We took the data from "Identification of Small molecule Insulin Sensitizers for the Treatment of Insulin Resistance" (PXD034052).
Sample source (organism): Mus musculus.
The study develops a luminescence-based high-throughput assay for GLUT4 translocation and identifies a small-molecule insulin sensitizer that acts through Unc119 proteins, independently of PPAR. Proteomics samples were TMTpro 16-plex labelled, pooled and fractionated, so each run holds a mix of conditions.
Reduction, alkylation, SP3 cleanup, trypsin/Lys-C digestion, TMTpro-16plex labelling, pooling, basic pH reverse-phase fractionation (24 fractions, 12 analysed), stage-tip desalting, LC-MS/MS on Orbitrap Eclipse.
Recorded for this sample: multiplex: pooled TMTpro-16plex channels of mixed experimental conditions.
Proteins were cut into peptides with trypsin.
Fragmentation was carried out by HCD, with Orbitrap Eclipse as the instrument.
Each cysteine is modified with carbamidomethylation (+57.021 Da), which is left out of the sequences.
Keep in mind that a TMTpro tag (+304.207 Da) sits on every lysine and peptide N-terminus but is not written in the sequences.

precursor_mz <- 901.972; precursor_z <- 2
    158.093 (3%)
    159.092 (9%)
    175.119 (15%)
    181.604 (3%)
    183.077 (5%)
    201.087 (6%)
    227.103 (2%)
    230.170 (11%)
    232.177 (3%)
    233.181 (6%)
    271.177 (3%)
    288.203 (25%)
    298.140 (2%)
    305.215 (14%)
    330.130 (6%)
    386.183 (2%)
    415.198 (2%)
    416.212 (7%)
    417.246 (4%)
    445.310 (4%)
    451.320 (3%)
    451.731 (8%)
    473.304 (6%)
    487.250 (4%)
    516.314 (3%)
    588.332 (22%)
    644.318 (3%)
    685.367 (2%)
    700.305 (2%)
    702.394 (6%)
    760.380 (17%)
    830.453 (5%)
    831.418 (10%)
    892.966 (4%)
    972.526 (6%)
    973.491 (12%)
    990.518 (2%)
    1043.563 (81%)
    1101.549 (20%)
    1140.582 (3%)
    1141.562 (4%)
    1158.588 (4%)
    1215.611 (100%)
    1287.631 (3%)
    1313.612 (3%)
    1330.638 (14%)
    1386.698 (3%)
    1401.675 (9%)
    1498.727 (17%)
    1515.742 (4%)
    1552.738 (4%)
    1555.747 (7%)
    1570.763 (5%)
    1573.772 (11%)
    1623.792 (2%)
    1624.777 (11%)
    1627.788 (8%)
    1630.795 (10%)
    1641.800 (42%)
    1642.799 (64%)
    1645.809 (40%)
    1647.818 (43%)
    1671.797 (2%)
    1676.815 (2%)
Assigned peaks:
175.119: y(1)+ +R
288.203: y(2)+ +I
417.246: y(3)+ +E
516.314: y(4)+ +V
702.394: y(5)+ +W
830.453: y(6)+ +Q
972.526: y(8)+ +AA
1043.563: y(9)+ +A
1158.588: y(10)+ +D
1215.611: y(11)+ +G
1330.638: y(12)+ +D
1401.675: y(13)+ +A
473.304: b(2)+ +PA
588.332: b(3)+ +D
760.380: b(5)+ +GD
831.418: b(6)+ +A
973.491: b(8)+ +AA
1101.549: b(9)+ +Q
1287.631: b(10)+ +W
1386.698: b(11)+ +V
1515.742: b(12)+ +E
158.093: y(1)-NH3+
271.177: y(2)-NH3+
685.367: y(5)-NH3+
1140.582: y(10)-H2O+
1141.562: y(10)-NH3+
1313.612: y(12)-NH3+
1498.727: b(12)-NH3+
445.310: a(2)+
892.966: parent-H2O++
386.183: internal-AQW
415.198: internal-WVE
159.092: W immonium
305.215: intact tag
Candidate: PADGDAAAQWVEIR (99%)
Chemical formula: C73[13C]7H124N20[15N]2O25; Monoisotopic mass: 1801.9284 Da; Matched intensity: 58%; Bond coverage: 12 of 13; Residues the ladder does not order: none